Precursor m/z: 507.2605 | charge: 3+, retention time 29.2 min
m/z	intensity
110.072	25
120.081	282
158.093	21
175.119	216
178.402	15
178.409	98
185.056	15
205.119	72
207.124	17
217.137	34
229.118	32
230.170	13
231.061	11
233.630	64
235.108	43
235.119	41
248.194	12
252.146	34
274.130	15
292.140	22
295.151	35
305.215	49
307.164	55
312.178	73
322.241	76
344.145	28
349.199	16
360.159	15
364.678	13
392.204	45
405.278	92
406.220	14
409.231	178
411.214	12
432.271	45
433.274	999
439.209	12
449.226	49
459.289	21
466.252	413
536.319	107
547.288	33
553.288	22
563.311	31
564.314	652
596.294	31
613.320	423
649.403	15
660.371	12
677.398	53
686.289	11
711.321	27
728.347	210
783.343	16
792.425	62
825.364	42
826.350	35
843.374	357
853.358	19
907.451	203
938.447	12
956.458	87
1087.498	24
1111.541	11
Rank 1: (+304.21)-QMLDDFGPHR
Posterior probability: 0.99
Mods: a TMTpro tag on the N-terminus | Theoretical neutral mass: 1518.7574 Da | Error: +1.5 ppm | Intensity explained: 90% | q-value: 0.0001 | From protein: Uroporphyrinogen decarboxylase (UROD, P06132) | Position in protein: 323-332 | Residues whose order the peaks leave open: none
Assigned peaks:
110.072	25	imm(H)
120.081	282	imm(F)
158.093	21	y1-NH3
175.119	216	y1
178.402	15	unassigned
178.409	98	unassigned
185.056	15	unassigned
205.119	72	y3^2
207.124	17	internal PH-CO
217.137	34	unassigned
229.118	32	internal LD
230.170	13	unassigned
231.061	11	internal DD
233.630	64	y4^2
235.108	43	unassigned
235.119	41	internal PH
248.194	12	unassigned
252.146	34	unassigned
274.130	15	unassigned
292.140	22	internal GPH
295.151	35	y2-NH3
305.215	49	intact tag
307.164	55	y5^2
312.178	73	y2
322.241	76	unassigned
344.145	28	internal LDD
349.199	16	unassigned
360.159	15	internal MLD
364.678	13	y6^2
392.204	45	y3-NH3
405.278	92	a1
406.220	14	unassigned
409.231	178	y3
411.214	12	unassigned
432.271	45	unassigned
433.274	999	b1
439.209	12	internal FGPH
449.226	49	y4-NH3
459.289	21	unassigned
466.252	413	y4
536.319	107	a2
547.288	33	b2-NH3
553.288	22	unassigned
563.311	31	unassigned
564.314	652	b2
596.294	31	y5-NH3
613.320	423	y5
649.403	15	a3
660.371	12	b3-NH3
677.398	53	b3
686.289	11	unassigned
711.321	27	y6-NH3
728.347	210	y6
783.343	16	unassigned
792.425	62	b4
825.364	42	y7-H2O
826.350	35	y7-NH3
843.374	357	y7
853.358	19	unassigned
907.451	203	b5
938.447	12	y8-H2O
956.458	87	y8
1087.498	24	y9
1111.541	11	b7

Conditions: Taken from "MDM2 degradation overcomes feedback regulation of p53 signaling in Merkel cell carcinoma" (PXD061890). The sample derives from Homo sapiens. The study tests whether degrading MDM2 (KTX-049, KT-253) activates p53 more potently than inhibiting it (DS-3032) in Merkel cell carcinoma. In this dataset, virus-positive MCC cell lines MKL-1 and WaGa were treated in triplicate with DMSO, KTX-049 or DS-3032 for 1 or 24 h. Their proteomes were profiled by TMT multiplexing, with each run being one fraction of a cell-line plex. The digesting enzyme was trypsin. The fragmentation method was HCD, and the measurements were made on Orbitrap Fusion Lumos.